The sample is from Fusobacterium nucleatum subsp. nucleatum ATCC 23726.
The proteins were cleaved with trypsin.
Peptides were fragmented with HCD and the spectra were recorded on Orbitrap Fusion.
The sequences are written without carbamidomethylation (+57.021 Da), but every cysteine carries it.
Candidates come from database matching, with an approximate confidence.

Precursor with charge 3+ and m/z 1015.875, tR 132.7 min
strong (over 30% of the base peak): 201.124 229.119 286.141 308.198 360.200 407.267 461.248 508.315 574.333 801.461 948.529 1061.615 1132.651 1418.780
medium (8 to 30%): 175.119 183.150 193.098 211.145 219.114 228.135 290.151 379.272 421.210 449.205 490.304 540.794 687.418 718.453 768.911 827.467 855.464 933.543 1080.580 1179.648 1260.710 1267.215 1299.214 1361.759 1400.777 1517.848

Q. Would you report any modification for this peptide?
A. Yes, it bears oxidation on M14.

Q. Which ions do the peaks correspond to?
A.
y(1): 175.119
y(3): 360.200
y(4): 461.248
y(5): 574.333
y(6): 687.418
y(7): 801.461
y(8): 948.529
y(9): 1061.615
y(10): 1132.651
y(11): 1260.710
y(12): 1361.759
y(13): 1418.780
y(14): 1517.848
y(24)²⁺: 1299.214
b(2): 229.119
b(3): 286.141
b(4): 449.205
b(8): 855.464
y(13)-H2O: 1400.777
y(24)-CH4SO²⁺: 1267.215
a(2): 201.124
a(4): 421.210
a(8): 827.467
int PL-CO: 183.150
int PL: 211.145
int NI: 228.135
int PPL: 308.198
int PPLV: 407.267
int PPLVT: 508.315

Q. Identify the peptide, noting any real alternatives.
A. DLGYPPLVTPLSQM[Oxidation]VGTQAIFNILTGQR, secure

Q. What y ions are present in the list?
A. y1, y3, y4, y5, y6, y7, y8, y9, y10, y11, y12, y13, y14 and y24.

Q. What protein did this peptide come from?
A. HMGL-like protein (oadA, D5RB19), residues 333 to 360.

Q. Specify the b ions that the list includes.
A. b2, b3, b4 and b8.